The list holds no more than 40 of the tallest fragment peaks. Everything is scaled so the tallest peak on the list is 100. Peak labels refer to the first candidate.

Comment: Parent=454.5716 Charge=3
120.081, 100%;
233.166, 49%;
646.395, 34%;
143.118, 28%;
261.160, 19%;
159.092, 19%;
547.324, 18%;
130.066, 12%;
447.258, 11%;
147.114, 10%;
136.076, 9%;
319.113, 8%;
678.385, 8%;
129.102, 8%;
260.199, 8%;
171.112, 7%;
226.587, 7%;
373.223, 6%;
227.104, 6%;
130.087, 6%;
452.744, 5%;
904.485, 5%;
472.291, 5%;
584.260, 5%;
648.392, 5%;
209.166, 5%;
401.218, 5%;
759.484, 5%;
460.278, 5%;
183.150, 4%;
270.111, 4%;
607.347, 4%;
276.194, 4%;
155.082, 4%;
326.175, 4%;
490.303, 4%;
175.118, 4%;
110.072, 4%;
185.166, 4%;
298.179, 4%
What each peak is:
mz,ion
147.11,y1
260.20,y2
460.28,y4
607.35,y5
678.39,y6
904.49,y8
452.74,y8^2
171.11,b2
129.10,y1-18
130.09,y1-17
143.12,a2
227.10,int. PE
120.08,immonium F
Match: GLATDPEAFAELK
Estimated probability: 99%
PTMs: none; Calculated mass: 1360.6874 Da; Precursor error: +4.1 ppm; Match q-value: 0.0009; Precursor neutral mass: 1360.693 Da; Cleavage: one end was not made by the enzyme

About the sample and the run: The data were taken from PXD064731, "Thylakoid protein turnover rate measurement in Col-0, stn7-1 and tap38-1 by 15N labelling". The specimen is from Arabidopsis thaliana. Sample conditions: strain: Col-0; genotype: wild type; treatment: 15N metabolic labelling. Digest: trypsin. Instrument = Orbitrap Exploris 240; fragmentation = HCD.